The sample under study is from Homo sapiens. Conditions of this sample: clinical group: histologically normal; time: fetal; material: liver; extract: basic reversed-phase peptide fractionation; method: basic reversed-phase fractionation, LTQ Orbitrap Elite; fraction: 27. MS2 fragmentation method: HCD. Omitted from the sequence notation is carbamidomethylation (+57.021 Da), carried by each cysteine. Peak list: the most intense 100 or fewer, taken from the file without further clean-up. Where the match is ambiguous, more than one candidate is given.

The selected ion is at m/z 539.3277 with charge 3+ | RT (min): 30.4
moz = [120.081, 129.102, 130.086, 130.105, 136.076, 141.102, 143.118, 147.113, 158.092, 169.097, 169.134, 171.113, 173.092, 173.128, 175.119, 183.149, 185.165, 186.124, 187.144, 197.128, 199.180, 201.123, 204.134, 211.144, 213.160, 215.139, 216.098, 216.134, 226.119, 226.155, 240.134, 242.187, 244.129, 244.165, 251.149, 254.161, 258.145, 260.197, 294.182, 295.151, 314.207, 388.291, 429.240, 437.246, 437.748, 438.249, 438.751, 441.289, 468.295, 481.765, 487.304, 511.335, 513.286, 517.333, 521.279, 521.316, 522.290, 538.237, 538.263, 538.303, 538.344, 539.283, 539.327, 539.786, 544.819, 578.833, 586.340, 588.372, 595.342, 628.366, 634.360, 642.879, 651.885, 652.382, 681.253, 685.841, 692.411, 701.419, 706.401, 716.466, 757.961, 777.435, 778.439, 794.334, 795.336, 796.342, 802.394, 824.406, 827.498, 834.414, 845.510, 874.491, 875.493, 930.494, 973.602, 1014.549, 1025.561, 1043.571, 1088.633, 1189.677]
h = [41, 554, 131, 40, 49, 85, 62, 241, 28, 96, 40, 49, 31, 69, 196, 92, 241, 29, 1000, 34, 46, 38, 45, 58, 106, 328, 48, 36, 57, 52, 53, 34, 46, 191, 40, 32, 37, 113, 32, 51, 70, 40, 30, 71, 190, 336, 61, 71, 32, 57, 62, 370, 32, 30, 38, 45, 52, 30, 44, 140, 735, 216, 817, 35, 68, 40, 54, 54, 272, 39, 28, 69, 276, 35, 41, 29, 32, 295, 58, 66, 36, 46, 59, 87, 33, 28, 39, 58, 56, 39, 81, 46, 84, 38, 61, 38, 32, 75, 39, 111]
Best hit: TLVITDKEKAEKLK - confident, 99%
PTMs: none; Chemical formula: C72H130N18O23; Matched intensity: 53%; Protein: Large ribosomal subunit protein eL38 (RPL38, P63173); Measured neutral mass: 1614.961 Da; Order not fixed by the main ion series: none
What each peak is: 147.113: y1; 260.197: y2; 388.291: y3; 517.333: y4; 588.372: y5; 716.466: y6; 845.510: y7; 973.602: y8; 487.304: y8++; 1088.633: y9; 544.819: y9++; 1189.677: y10; 595.342: y10++; 651.885: y11++; 701.419: y12++; 757.961: y13++; 215.139: b2; 314.207: b3; 129.102: y1-H2O; 130.086: y1-NH3; 242.187: y2-H2O; 827.498: y7-H2O; 586.340: y10-H2O++; 642.879: y11-H2O++; 692.411: y12-H2O++; 197.128: b2-H2O; 187.144: a2; 539.327: parent+++; 185.165: internal-LV-CO; 213.160: internal-LV; 216.134: internal-DK-CO; 240.134: internal-KE-H2O; 244.129: internal-DK; 258.145: internal-KE; 130.105: y1-H2O iso1; 652.382: y11++ iso1